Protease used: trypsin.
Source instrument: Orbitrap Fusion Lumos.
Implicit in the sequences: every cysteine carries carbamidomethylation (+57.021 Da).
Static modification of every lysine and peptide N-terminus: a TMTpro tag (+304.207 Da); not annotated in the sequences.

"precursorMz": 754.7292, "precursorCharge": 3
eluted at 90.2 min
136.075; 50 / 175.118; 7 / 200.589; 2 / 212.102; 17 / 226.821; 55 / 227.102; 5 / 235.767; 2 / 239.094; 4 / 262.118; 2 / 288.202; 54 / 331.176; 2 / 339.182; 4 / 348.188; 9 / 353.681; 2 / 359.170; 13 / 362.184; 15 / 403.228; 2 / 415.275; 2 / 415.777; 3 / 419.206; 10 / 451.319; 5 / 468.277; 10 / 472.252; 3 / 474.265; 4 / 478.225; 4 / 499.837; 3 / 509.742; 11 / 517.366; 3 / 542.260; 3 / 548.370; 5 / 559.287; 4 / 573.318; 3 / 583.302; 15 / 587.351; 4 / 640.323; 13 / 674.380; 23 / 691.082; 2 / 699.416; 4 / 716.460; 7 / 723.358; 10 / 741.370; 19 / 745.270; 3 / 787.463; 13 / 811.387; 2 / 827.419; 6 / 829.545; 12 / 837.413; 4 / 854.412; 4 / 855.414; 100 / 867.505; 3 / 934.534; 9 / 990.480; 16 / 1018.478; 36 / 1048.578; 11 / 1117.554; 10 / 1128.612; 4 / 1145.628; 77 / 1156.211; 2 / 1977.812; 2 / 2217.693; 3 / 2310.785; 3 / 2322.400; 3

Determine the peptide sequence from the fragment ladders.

Precursor neutral mass is 2261.166 Da (m/z 754.7292, charge state 3+).

The y-ion series, read from the C-terminus, with a start of 19.018 (water plus a proton):
y1 175.118: +156.100 = R
y2 288.202: +113.084 = L/I
y3 403.228: +115.026 = D
y4 474.265: +71.037 = A
y5 587.351: +113.086 = L/I
y6 674.380: +87.029 = S
y7 787.463: +113.083 = L/I
y8 934.534: +147.071 = F
y9 1048.578: +114.044 = N
y10 1145.628: +97.050 = P
Remainder from the last y ion to MH+: 1116.55 = an unread stretch

b ladder, read from the N-terminal end, beginning with a proton (1.007):
b1 468.277: +467.270 = Y with the terminal +304.21
b2 583.302: +115.025 = D
b3 640.323: +57.021 = G
b4 741.370: +101.047 = T
b5 855.414: +114.044 = N
b6 1018.478: +163.064 = Y
b7 1117.554: +99.076 = V

The sequence assigned to this spectrum is YDGTNYVPNFLSLADIR, and its computed mass is 2261.165 Da. Caveat: nothing in these steps tells L from I.

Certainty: near certain, 99%
Assignments: 136.075 -> imm. Y, 175.118 -> y1, 212.102 -> internal PN, 262.118 -> internal NF, 288.202 -> y2, 359.170 -> internal PNF, 403.228 -> y3, 468.277 -> b1, 472.252 -> internal PNFL, 474.265 -> y4, 478.225 -> internal TNYV, 559.287 -> internal PNFLS, 573.318 -> y10++, 583.302 -> b2, 587.351 -> y5, 640.323 -> b3, 674.380 -> y6, 723.358 -> b4-H2O, 741.370 -> b4, 787.463 -> y7, 827.419 -> a5, 855.414 -> b5, 934.534 -> y8, 990.480 -> a6, 1018.478 -> b6, 1048.578 -> y9, 1117.554 -> b7, 1128.612 -> y10-NH3, 1145.628 -> y10